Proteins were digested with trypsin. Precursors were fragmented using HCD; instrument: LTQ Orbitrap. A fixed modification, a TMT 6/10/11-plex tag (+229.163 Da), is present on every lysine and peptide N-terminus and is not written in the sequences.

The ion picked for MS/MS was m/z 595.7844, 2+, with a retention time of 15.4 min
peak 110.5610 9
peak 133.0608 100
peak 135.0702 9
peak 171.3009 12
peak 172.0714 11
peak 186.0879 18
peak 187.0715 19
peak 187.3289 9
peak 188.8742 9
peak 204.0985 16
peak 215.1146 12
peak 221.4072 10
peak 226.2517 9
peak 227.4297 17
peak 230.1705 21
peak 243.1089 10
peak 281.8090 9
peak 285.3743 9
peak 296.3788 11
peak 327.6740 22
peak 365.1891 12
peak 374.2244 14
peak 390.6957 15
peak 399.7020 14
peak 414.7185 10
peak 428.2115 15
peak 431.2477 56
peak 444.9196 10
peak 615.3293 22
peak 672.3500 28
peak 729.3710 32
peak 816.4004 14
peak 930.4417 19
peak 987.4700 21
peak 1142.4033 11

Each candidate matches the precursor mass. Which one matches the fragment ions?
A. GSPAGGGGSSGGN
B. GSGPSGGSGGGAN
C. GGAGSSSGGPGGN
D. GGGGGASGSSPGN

Option B: GSGPSGGSGGGAN. The b and y ions that match come to 2 for A, 10 for B, 1 for C and 1 for D.

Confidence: 99%
Peak assignments: 133.0608 [y1], 431.2477 [b3], 729.3710 [b7], 672.3500 [b6], 615.3293 [b5], 987.4700 [b11], 230.1705 [whole tag], 930.4417 [b10], 187.0715 [y2-NH3], 186.0879 [y2-H2O], 204.0985 [y2], 816.4004 [b8], 374.2244 [b2], 172.0714 [GGG internal], 243.1089 [y3-H2O]